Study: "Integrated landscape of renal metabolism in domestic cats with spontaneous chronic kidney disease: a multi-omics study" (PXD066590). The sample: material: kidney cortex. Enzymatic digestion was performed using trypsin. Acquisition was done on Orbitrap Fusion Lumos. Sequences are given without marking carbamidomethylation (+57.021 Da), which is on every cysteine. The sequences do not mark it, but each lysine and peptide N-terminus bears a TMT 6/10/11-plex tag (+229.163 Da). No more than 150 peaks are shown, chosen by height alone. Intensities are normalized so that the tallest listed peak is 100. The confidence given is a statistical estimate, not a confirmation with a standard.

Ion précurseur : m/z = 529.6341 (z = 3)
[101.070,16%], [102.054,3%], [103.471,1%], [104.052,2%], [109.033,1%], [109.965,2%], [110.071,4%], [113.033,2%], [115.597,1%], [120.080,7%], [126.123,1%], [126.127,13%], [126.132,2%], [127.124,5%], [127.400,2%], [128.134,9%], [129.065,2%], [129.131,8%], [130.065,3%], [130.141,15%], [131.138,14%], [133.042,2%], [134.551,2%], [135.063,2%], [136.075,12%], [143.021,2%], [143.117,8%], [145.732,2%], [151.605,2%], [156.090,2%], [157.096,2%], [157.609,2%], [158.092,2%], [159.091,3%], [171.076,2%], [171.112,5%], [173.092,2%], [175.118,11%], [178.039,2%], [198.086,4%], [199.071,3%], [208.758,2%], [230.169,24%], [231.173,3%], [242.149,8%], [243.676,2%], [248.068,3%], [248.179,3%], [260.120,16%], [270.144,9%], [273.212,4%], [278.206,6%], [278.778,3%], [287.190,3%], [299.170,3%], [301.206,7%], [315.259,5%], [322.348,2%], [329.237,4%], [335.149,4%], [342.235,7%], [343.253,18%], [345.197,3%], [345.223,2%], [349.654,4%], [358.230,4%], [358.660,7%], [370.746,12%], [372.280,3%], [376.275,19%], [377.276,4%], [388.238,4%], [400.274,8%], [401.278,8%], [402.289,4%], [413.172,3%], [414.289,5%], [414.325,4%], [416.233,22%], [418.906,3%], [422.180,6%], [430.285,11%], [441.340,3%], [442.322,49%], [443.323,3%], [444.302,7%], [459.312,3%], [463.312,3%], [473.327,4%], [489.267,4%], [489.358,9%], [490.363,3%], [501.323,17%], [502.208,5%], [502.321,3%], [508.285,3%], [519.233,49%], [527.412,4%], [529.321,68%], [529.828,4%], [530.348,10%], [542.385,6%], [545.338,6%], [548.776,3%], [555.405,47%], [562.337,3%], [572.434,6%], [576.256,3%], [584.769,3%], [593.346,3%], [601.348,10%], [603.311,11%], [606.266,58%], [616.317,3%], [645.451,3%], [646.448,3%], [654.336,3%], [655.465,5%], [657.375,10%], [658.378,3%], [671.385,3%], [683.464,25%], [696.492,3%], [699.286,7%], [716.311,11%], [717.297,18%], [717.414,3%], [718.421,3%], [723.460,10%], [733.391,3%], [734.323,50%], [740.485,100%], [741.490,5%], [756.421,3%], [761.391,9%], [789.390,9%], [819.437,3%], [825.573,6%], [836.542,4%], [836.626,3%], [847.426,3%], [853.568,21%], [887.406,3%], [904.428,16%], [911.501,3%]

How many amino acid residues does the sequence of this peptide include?
12 residues in total.

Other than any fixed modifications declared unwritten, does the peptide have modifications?
No, there is none to report.

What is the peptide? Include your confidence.
LVLQGLQSPSCR 99%

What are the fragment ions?
101.070 imm. Q, 126.123 reporter, 126.127 reporter, 126.132 reporter, 127.124 reporter, 128.134 reporter, 129.131 reporter, 130.141 reporter, 131.138 reporter, 133.042 imm. C(cam), 143.117 internal GL-CO, 158.092 y1-NH3, 171.112 internal GL, 175.118 y1, 230.169 intact tag, 231.173 intact tag isotope, 242.149 internal LQ, 248.068 internal SC, 260.120 y4(2+), 299.170 internal LQG, 315.259 a1, 335.149 y2, 343.253 b1, 358.660 y6-H2O(2+), 414.325 a2, 422.180 y3, 442.322 b2, 443.323 b2 isotope, 502.208 y4-NH3, 519.233 y4, 527.412 a3, 555.405 b3, 606.266 y5, 655.465 a4, 683.464 b4, 716.311 y6-H2O, 717.297 y6-NH3, 723.460 b5-NH3, 734.323 y6, 740.485 b5, 741.490 b5 isotope, 825.573 a6, 836.542 b6-NH3, 853.568 b6, 887.406 y8-NH3, 904.428 y8

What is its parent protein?
Ribonuclease inhibitor (RNH1, A0ABI7W5Q9), residues 113 to 124.